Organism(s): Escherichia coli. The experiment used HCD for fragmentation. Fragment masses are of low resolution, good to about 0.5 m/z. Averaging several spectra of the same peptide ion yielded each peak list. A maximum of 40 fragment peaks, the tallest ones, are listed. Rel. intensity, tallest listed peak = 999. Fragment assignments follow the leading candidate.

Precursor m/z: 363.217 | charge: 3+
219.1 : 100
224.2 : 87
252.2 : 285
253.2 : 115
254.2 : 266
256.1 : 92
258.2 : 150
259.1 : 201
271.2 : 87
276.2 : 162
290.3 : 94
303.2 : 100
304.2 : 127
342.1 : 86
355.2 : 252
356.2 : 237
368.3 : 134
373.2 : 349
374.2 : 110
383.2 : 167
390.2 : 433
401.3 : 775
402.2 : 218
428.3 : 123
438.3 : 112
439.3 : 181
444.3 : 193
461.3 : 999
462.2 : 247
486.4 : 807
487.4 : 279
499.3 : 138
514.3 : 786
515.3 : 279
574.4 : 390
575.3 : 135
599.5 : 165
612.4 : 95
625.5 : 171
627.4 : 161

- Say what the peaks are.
  y2 276.2, y3 390.2, y4 461.3, y5 574.4, b2 254.2, b3 401.3, b4 514.3, b5 627.4, y2-NH3 259.1, b3-H2O 383.2, a3 373.2, b3 iso1 402.2, y4 iso1 462.2, b4 iso1 515.3, y5 iso1 575.3

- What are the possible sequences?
  RPFLLANTR (prob. 0.99)

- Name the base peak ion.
  m/z 461.3 = y4; the last 4 residues (ANTR), charge 1+.

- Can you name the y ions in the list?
  y2, y3, y4 and y5.

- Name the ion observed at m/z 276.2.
  The ion at m/z 276.2 is y2, corresponding to the last 2 residues (TR), charge 1+.

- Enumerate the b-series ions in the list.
  b2, b3, b4 and b5.